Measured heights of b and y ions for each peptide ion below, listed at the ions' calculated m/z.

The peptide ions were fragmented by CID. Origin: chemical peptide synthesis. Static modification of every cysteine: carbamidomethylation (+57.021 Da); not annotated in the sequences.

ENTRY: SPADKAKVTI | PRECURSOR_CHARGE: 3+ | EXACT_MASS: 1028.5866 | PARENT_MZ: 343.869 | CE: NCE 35
| Mass | abundance | Ion |
| ----- | ----- | ----- |
| 132.102 | 7 | y1 |
| 185.092 | 11 | b2 |
| 230.660 | 1 | y4^2 |
| 233.150 | 3 | y2 |
| 250.129 | 2 | b5^2 |
| 256.129 | 2 | b3 |
| 266.179 | 18 | y5^2 |
| 285.648 | 1 | b6^2 |
| 330.226 | 13 | y6^2 |
| 332.218 | 13 | y3 |
| 349.695 | 1 | b7^2 |
| 371.156 | 7 | b4 |
| 387.740 | 3 | y7^2 |
| 399.229 | 3 | b8^2 |
| 423.258 | 90 | y8^2 |
| 449.753 | 35 | b9^2 |
| 460.313 | 4 | y4 |
| 471.785 | 100 | y9^2 |
| 499.251 | 4 | b5 |
| 531.350 | 4 | y5 |
| 570.288 | 1 | b6 |
| 659.445 | 1 | y6 |
| 698.383 | 1 | b7 |
| 774.472 | 1 | y7 |
| 797.452 | 1 | b8 |
| 845.509 | 1 | y8 |

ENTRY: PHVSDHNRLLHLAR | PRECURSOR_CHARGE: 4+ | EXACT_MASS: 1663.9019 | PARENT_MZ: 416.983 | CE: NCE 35
| Mass | abundance | Ion |
| ----- | ----- | ----- |
| 166.105 | 6 | y4^3 |
| 175.119 | 3 | y1 |
| 180.124 | 1 | y3^2 |
| 211.113 | 1 | b4^2 |
| 225.107 | 1 | b6^3 |
| 235.119 | 40 | b2 |
| 241.494 | 1 | y6^3 |
| 246.156 | 8 | y2 |
| 248.653 | 7 | y4^2 |
| 268.627 | 1 | b5^2 |
| 293.528 | 1 | y7^3 |
| 305.195 | 1 | y5^2 |
| 315.155 | 2 | b8^3 |
| 331.542 | 1 | y8^3 |
| 334.187 | 3 | b3 |
| 337.156 | 2 | b6^2 |
| 352.849 | 4 | b9^3 |
| 359.240 | 26 | y3 |
| 361.737 | 1 | y6^2 |
| 390.544 | 9 | b10^3 |
| 394.178 | 4 | b7^2 |
| 421.219 | 4 | b4 |
| 439.788 | 4 | y7^2 |
| 472.228 | 38 | b8^2 |
| 477.604 | 94 | y12^3 |
| 496.299 | 19 | y4 |
| 496.809 | 19 | y8^2 |
| 497.604 | 11 | b13^3 |
| 523.290 | 100 | y13^3 |
| 528.770 | 7 | b9^2 |
| 536.246 | 22 | b5 |
| 565.339 | 11 | y9^2 |
| 585.312 | 14 | b10^2 |
| 609.383 | 1 | y5 |
| 622.852 | 4 | y10^2 |
| 653.842 | 7 | b11^2 |
| 666.368 | 15 | y11^2 |
| 673.305 | 1 | b6 |
| 710.384 | 1 | b12^2 |
| 715.902 | 3 | y12^2 |
| 722.467 | 1 | y6 |
| 784.432 | 1 | y13^2 |
| 787.348 | 1 | b7 |
| 878.568 | 1 | y7 |
| 992.611 | 1 | y8 |
| 1169.617 | 1 | b10 |

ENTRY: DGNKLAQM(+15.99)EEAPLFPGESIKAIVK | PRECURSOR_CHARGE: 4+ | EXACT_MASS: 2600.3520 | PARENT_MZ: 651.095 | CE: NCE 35
| Mass | abundance | Ion |
| ----- | ----- | ----- |
| 186.804 | 1 | y5^3 |
| 208.100 | 1 | b4^2 |
| 246.181 | 1 | y2 |
| 253.509 | 1 | y7^3 |
| 287.099 | 1 | b3 |
| 296.524 | 1 | y8^3 |
| 300.161 | 1 | b6^2 |
| 315.531 | 1 | y9^3 |
| 336.244 | 1 | y6^2 |
| 347.882 | 1 | y10^3 |
| 359.265 | 1 | y3 |
| 364.190 | 1 | b7^2 |
| 379.760 | 1 | y7^2 |
| 415.194 | 2 | b4 |
| 430.302 | 1 | y4 |
| 437.708 | 2 | b8^2 |
| 444.282 | 1 | y8^2 |
| 490.629 | 9 | y14^3 |
| 502.229 | 7 | b9^2 |
| 521.319 | 15 | y10^2 |
| 528.278 | 4 | b5 |
| 566.751 | 14 | b10^2 |
| 594.853 | 10 | y11^2 |
| 599.315 | 5 | b6 |
| 602.269 | 37 | b11^2 |
| 625.669 | 4 | y17^3 |
| 668.355 | 6 | y18^3 |
| 671.481 | 1 | y6 |
| 692.034 | 4 | y19^3 |
| 699.921 | 100 | y13^2 |
| 707.338 | 2 | b13^2 |
| 724.693 | 2 | b20^3 |
| 727.373 | 7 | b7 |
| 729.729 | 4 | y20^3 |
| 735.440 | 37 | y14^2 |
| 748.372 | 3 | b21^3 |
| 758.513 | 2 | y7 |
| 772.427 | 5 | y21^3 |
| 780.872 | 3 | b14^2 |
| 786.067 | 3 | b22^3 |
| 799.961 | 15 | y15^2 |
| 810.442 | 5 | y22^3 |
| 829.398 | 2 | b15^2 |
| 829.449 | 2 | y23^3 |
| 857.909 | 1 | b16^2 |
| 864.483 | 9 | y16^2 |
| 874.409 | 3 | b8 |
| 887.556 | 1 | y8 |
| 922.430 | 1 | b17^2 |
| 938.000 | 3 | y17^2 |
| 944.578 | 1 | y9 |
| 965.946 | 1 | b18^2 |
| 1003.451 | 1 | b9 |
| 1022.488 | 1 | b19^2 |
| 1037.548 | 1 | y19^2 |
| 1041.630 | 3 | y10 |
| 1086.536 | 1 | b20^2 |
| 1132.494 | 1 | b10 |
| 1158.138 | 1 | y21^2 |
| 1178.596 | 1 | b22^2 |
| 1188.699 | 1 | y11 |
| 1203.531 | 5 | b11 |
| 1243.670 | 1 | y23^2 |
| 1398.836 | 1 | y13 |

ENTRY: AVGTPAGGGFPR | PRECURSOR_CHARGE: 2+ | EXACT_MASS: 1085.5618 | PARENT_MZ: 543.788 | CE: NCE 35
| Mass | abundance | Ion |
| ----- | ----- | ----- |
| 171.113 | 5 | b2 |
| 175.119 | 1 | y1 |
| 228.134 | 2 | b3 |
| 272.172 | 3 | y2 |
| 329.182 | 31 | b4 |
| 331.174 | 1 | y7^2 |
| 379.701 | 19 | y8^2 |
| 419.240 | 1 | y3 |
| 426.235 | 1 | b5 |
| 430.225 | 4 | y9^2 |
| 458.735 | 10 | y10^2 |
| 476.262 | 1 | y4 |
| 497.272 | 2 | b6 |
| 508.270 | 1 | y11^2 |
| 533.283 | 2 | y5 |
| 554.293 | 1 | b7 |
| 590.305 | 6 | y6 |
| 611.315 | 1 | b8 |
| 661.342 | 2 | y7 |
| 668.336 | 1 | b9 |
| 758.394 | 100 | y8 |
| 815.405 | 2 | b10 |
| 859.442 | 2 | y9 |
| 912.457 | 1 | b11 |
| 916.464 | 17 | y10 |
| 1015.532 | 1 | y11 |

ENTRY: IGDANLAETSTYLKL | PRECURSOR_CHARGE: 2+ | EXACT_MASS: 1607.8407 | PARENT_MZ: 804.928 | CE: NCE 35
| Mass | abundance | Ion |
| ----- | ----- | ----- |
| 260.197 | 12 | y2 |
| 286.140 | 3 | b3 |
| 357.177 | 3 | b4 |
| 373.281 | 6 | y3 |
| 413.239 | 1 | y7^2 |
| 471.220 | 9 | b5 |
| 513.279 | 1 | y9^2 |
| 536.344 | 13 | y4 |
| 569.821 | 1 | y10^2 |
| 584.304 | 15 | b6 |
| 637.392 | 11 | y5 |
| 655.341 | 11 | b7 |
| 662.361 | 2 | y12^2 |
| 724.424 | 18 | y6 |
| 739.380 | 14 | b14^2 |
| 748.386 | 9 | y14^2 |
| 784.384 | 11 | b8 |
| 825.472 | 26 | y7 |
| 885.431 | 5 | b9 |
| 954.514 | 45 | y8 |
| 972.463 | 3 | b10 |
| 1025.551 | 100 | y9 |
| 1073.511 | 4 | b11 |
| 1138.635 | 25 | y10 |
| 1236.574 | 9 | b12 |
| 1252.678 | 20 | y11 |
| 1323.715 | 5 | y12 |
| 1349.658 | 32 | b13 |
| 1438.742 | 2 | y13 |
| 1477.753 | 1 | b14 |
| 1495.764 | 3 | y14 |

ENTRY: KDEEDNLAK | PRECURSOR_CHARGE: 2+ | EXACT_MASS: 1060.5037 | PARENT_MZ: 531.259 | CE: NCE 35
| Mass | abundance | Ion |
| ----- | ----- | ----- |
| 218.150 | 8 | y2 |
| 223.142 | 1 | y4^2 |
| 244.129 | 9 | b2 |
| 251.611 | 2 | b4^2 |
| 309.124 | 1 | b5^2 |
| 331.234 | 5 | y3 |
| 345.177 | 2 | y6^2 |
| 366.146 | 2 | b6^2 |
| 373.172 | 6 | b3 |
| 409.698 | 4 | y7^2 |
| 422.688 | 6 | b7^2 |
| 445.277 | 50 | y4 |
| 467.212 | 8 | y8^2 |
| 560.304 | 13 | y5 |
| 617.241 | 28 | b5 |
| 689.346 | 17 | y6 |
| 731.284 | 9 | b6 |
| 818.389 | 41 | y7 |
| 844.368 | 14 | b7 |
| 915.405 | 34 | b8 |
| 933.416 | 100 | y8 |

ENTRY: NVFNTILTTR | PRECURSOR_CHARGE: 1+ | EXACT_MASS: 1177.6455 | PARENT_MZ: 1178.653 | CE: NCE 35
| Mass | abundance | Ion |
| ----- | ----- | ----- |
| 361.187 | 25 | b3 |
| 377.214 | 9 | y3 |
| 475.230 | 14 | b4 |
| 490.298 | 88 | y4 |
| 576.278 | 100 | b5 |
| 603.382 | 52 | y5 |
| 689.362 | 88 | b6 |
| 704.430 | 99 | y6 |
| 802.446 | 69 | b7 |
| 818.473 | 60 | y7 |
| 903.493 | 37 | b8 |
| 965.541 | 56 | y8 |
| 1004.541 | 5 | b9 |
| 1064.610 | 39 | y9 |

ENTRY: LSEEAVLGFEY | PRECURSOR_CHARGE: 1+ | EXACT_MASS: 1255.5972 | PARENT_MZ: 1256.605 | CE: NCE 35
| Mass | abundance | Ion |
| ----- | ----- | ----- |
| 458.192 | 1 | y3 |
| 459.209 | 1 | b4 |
| 515.214 | 1 | y4 |
| 530.246 | 4 | b5 |
| 628.298 | 16 | y5 |
| 629.314 | 18 | b6 |
| 727.366 | 9 | y6 |
| 742.398 | 18 | b7 |
| 798.403 | 5 | y7 |
| 799.420 | 13 | b8 |
| 927.446 | 5 | y8 |
| 946.488 | 41 | b9 |
| 1056.488 | 4 | y9 |
| 1075.531 | 100 | b10 |
| 1143.520 | 1 | y10 |

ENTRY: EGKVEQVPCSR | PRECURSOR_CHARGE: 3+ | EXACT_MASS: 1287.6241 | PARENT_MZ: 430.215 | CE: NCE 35
| Mass | abundance | Ion |
| ----- | ----- | ----- |
| 131.579 | 1 | y2^2 |
| 158.087 | 1 | b3^2 |
| 175.119 | 1 | y1 |
| 187.071 | 1 | b2 |
| 207.621 | 1 | b4^2 |
| 260.121 | 68 | y4^2 |
| 262.151 | 1 | y2 |
| 272.142 | 1 | b5^2 |
| 309.655 | 2 | y5^2 |
| 315.166 | 1 | b3 |
| 336.172 | 1 | b6^2 |
| 373.684 | 1 | y6^2 |
| 385.706 | 19 | b7^2 |
| 414.235 | 1 | b4 |
| 422.182 | 3 | y3 |
| 438.206 | 1 | y7^2 |
| 487.740 | 1 | y8^2 |
| 514.247 | 1 | b9^2 |
| 519.234 | 100 | y4 |
| 543.277 | 1 | b5 |
| 551.787 | 1 | y9^2 |
| 557.763 | 1 | b10^2 |
| 580.298 | 1 | y10^2 |
| 618.303 | 2 | y5 |
| 671.336 | 3 | b6 |
| 746.361 | 1 | y6 |
| 770.404 | 4 | b7 |

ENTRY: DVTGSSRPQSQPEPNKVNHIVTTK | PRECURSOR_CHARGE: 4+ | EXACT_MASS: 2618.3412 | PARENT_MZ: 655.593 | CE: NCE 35
| Mass | abundance | Ion |
| ----- | ----- | ----- |
| 215.103 | 2 | b2 |
| 248.160 | 1 | y2 |
| 281.184 | 1 | y5^2 |
| 316.150 | 1 | b3 |
| 347.213 | 1 | y9^3 |
| 349.208 | 1 | y3 |
| 349.713 | 1 | y6^2 |
| 352.172 | 1 | b7^2 |
| 373.172 | 1 | b4 |
| 385.228 | 1 | y10^3 |
| 400.698 | 1 | b8^2 |
| 448.277 | 1 | y4 |
| 456.269 | 1 | y8^2 |
| 460.204 | 1 | b5 |
| 464.728 | 1 | b9^2 |
| 492.944 | 2 | y13^3 |
| 508.244 | 1 | b10^2 |
| 520.317 | 1 | y9^2 |
| 535.630 | 1 | y14^3 |
| 547.236 | 1 | b6 |
| 561.361 | 1 | y5 |
| 564.641 | 1 | y15^3 |
| 570.280 | 1 | b16^3 |
| 572.273 | 2 | b11^2 |
| 577.338 | 1 | y10^2 |
| 603.303 | 1 | b17^3 |
| 639.678 | 7 | y17^3 |
| 685.321 | 1 | b13^2 |
| 690.386 | 1 | y12^2 |
| 698.420 | 1 | y6 |
| 703.337 | 1 | b7 |
| 720.722 | 8 | y19^3 |
| 724.698 | 1 | b20^3 |
| 733.847 | 1 | b14^2 |
| 738.912 | 9 | y13^2 |
| 749.733 | 8 | y20^3 |
| 768.740 | 28 | y21^3 |
| 790.869 | 1 | b15^2 |
| 791.403 | 1 | b22^3 |
| 800.390 | 1 | b8 |
| 802.941 | 100 | y14^2 |
| 812.462 | 1 | y7 |
| 825.086 | 1 | b23^3 |
| 846.457 | 1 | y15^2 |
| 854.916 | 1 | b16^2 |
| 904.450 | 1 | b17^2 |
| 910.487 | 1 | y16^2 |
| 911.531 | 1 | y8 |
| 928.448 | 1 | b9 |
| 959.013 | 1 | y17^2 |
| 1015.480 | 1 | b10 |
| 1030.001 | 1 | b19^2 |
| 1039.626 | 1 | y9 |
| 1080.580 | 1 | y19^2 |
| 1143.539 | 1 | b11 |
| 1250.722 | 1 | y11 |

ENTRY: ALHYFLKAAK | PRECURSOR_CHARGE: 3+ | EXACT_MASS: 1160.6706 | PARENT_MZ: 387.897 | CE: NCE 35
| Mass | abundance | Ion |
| ----- | ----- | ----- |
| 145.097 | 1 | y3^2 |
| 147.113 | 1 | y1 |
| 185.128 | 5 | b2 |
| 209.145 | 1 | y4^2 |
| 218.150 | 1 | y2 |
| 243.129 | 1 | b4^2 |
| 265.687 | 1 | y5^2 |
| 289.187 | 5 | y3 |
| 316.663 | 1 | b5^2 |
| 322.187 | 5 | b3 |
| 339.221 | 1 | y6^2 |
| 373.205 | 1 | b6^2 |
| 417.282 | 3 | y4 |
| 420.753 | 16 | y7^2 |
| 437.253 | 1 | b7^2 |
| 472.771 | 2 | b8^2 |
| 485.251 | 1 | b4 |
| 489.282 | 100 | y8^2 |
| 508.290 | 4 | b9^2 |
| 530.366 | 2 | y5 |
| 545.824 | 5 | y9^2 |
| 632.319 | 2 | b5 |
| 677.434 | 3 | y6 |
| 745.403 | 2 | b6 |
| 840.498 | 2 | y7 |
| 873.498 | 1 | b7 |
| 944.535 | 1 | b8 |
| 977.557 | 1 | y8 |

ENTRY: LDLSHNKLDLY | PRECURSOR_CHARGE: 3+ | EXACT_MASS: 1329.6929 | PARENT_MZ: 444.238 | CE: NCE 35
| Mass | abundance | Ion |
| ----- | ----- | ----- |
| 182.081 | 9 | y1 |
| 229.118 | 13 | b2 |
| 283.650 | 1 | b5^2 |
| 295.165 | 2 | y2 |
| 340.672 | 1 | b6^2 |
| 342.202 | 1 | b3 |
| 383.211 | 1 | y6^2 |
| 404.719 | 1 | b7^2 |
| 410.192 | 1 | y3 |
| 429.234 | 11 | b4 |
| 451.740 | 3 | y7^2 |
| 461.261 | 9 | b8^2 |
| 495.256 | 14 | y8^2 |
| 518.775 | 12 | b9^2 |
| 523.276 | 1 | y4 |
| 551.798 | 100 | y9^2 |
| 566.293 | 9 | b5 |
| 575.317 | 23 | b10^2 |
| 609.312 | 96 | y10^2 |
| 651.371 | 1 | y5 |
| 680.336 | 1 | b6 |
| 765.414 | 2 | y6 |
| 808.431 | 3 | b7 |
| 902.473 | 1 | y7 |
| 921.515 | 2 | b8 |
| 989.505 | 1 | y8 |
| 1036.542 | 1 | b9 |

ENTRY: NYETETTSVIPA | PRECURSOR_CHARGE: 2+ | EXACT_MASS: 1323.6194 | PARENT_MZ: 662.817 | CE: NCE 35
| Mass | abundance | Ion |
| ----- | ----- | ----- |
| 187.108 | 13 | y2 |
| 278.114 | 2 | b2 |
| 300.192 | 19 | y3 |
| 399.260 | 1 | y4 |
| 407.156 | 1 | b3 |
| 486.292 | 3 | y5 |
| 508.204 | 2 | b4 |
| 587.340 | 15 | y6 |
| 637.246 | 23 | b5 |
| 688.388 | 15 | y7 |
| 738.294 | 9 | b6 |
| 817.430 | 1 | y8 |
| 839.342 | 4 | b7 |
| 918.478 | 4 | y9 |
| 926.374 | 1 | b8 |
| 1025.442 | 8 | b9 |
| 1047.520 | 3 | y10 |
| 1138.526 | 100 | b10 |

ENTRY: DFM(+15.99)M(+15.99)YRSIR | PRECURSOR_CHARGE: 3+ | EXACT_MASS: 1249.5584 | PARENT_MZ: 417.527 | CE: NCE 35
| Mass | abundance | Ion |
| ----- | ----- | ----- |
| 144.605 | 1 | y2^2 |
| 175.119 | 3 | y1 |
| 188.121 | 1 | y3^2 |
| 263.103 | 6 | b2 |
| 266.172 | 3 | y4^2 |
| 288.203 | 1 | y2 |
| 347.703 | 6 | y5^2 |
| 375.235 | 4 | y3 |
| 410.138 | 1 | b3 |
| 421.221 | 6 | y6^2 |
| 438.673 | 1 | b6^2 |
| 482.189 | 1 | b7^2 |
| 494.739 | 100 | y7^2 |
| 557.173 | 1 | b4 |
| 568.273 | 1 | y8^2 |
| 694.399 | 1 | y5 |
| 720.237 | 1 | b5 |